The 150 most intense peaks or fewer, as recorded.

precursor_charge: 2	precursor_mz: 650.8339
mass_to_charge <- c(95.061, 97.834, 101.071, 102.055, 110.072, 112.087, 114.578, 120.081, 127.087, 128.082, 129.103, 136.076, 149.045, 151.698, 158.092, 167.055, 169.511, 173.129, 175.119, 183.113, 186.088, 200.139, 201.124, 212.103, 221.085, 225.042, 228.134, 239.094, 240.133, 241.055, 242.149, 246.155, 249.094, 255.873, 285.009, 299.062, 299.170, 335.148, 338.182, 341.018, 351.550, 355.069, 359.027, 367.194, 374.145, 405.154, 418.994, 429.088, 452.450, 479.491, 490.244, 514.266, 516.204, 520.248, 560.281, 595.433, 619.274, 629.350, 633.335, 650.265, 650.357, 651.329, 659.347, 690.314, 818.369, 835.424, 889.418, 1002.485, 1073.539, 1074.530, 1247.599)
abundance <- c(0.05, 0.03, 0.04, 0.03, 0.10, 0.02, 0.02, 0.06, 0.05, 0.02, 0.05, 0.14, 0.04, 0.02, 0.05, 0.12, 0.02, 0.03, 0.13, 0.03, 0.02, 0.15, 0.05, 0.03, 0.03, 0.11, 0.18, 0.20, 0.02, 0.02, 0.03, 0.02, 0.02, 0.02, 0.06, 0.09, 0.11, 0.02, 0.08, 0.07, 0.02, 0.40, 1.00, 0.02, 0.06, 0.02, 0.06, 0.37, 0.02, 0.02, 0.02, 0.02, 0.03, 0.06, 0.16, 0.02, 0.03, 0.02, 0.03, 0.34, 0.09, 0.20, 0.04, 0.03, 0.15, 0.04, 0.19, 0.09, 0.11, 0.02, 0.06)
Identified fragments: 175.119 [y1 +R]; 490.244 [y4 +SNN]; 619.274 [y5 +E]; 690.314 [y6 +A]; 818.369 [y8 +GA]; 889.418 [y9 +A]; 1002.485 [y10 +I]; 1073.539 [y11 +A]; 228.134 [b2 +NI]; 299.170 [b3 +A]; 158.092 [y1-17]; 200.139 [a2]; 242.149 [int(IAG)]; 102.055 [Imm-E]; 112.087 [Imm-R-17]
Peptide call: NIAIAGAAESNNR (confidence 99%)
Mods: none
Chemical formula: C52H89N19O20
Theoretical neutral mass: 1299.6531 Da
Cleavages seen: 8 of 12
Residues whose order the peaks leave open: N1-I2, G6-A7, S10-N12

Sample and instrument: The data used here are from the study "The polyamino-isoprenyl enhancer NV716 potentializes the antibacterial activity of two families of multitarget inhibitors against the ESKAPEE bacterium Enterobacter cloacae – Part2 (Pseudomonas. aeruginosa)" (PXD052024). Source species: Pseudomonas aeruginosa BWHPSA046. Enzyme: trypsin. Tandem mass spectra were obtained on Q Exactive Plus. These are deconvoluted peaks, so an ion of higher charge, the precursor included, can appear at its 1+ m/z.